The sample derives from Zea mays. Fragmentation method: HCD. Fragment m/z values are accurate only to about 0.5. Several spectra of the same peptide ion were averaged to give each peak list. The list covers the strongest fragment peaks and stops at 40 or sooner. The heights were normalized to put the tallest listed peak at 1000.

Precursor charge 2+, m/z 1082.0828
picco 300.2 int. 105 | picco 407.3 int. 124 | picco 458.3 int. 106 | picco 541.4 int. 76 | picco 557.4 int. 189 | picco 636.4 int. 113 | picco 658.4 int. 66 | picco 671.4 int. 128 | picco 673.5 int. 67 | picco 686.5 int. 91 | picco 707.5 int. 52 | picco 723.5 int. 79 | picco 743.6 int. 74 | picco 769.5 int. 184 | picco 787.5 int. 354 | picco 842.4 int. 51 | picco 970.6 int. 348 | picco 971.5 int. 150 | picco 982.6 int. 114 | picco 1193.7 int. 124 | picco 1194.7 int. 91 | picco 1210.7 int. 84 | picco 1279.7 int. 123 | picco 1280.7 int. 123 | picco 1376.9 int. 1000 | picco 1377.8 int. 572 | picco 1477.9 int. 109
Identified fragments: 671.4 y5, 970.6 y8, 1279.7 y11, 1376.9 y12, 1477.9 y13, 686.5 b6, 787.5 b7, 1193.7 b11, 769.5 b7-H2O, 458.3 a4, 557.4 a5, 658.4 a6, 971.5 y8 iso1, 1194.7 b11 iso1, 1280.7 y11 iso1
Best candidate: KIDEVTTPPVLPSDYIFTK
How sure: 0.90
Competing matches: n/a
Theoretical neutral mass: 2162.1511 Da; Share of listed intensity explained: 68%; Order taken from the database: K1-T6, P9-L11, P12-D14, Y15-K19